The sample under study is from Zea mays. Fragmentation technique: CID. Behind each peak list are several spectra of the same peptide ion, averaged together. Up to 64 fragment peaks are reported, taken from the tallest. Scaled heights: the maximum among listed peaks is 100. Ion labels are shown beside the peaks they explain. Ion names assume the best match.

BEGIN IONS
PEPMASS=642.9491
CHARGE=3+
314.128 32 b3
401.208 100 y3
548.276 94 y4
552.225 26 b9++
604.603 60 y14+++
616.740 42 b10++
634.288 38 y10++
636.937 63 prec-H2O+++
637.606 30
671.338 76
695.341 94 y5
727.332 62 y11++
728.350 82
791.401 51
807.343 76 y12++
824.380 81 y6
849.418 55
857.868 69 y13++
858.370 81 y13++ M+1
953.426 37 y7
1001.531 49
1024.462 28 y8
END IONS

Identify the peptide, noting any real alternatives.
DPTC(cam)WDKAEEFFPER [secure]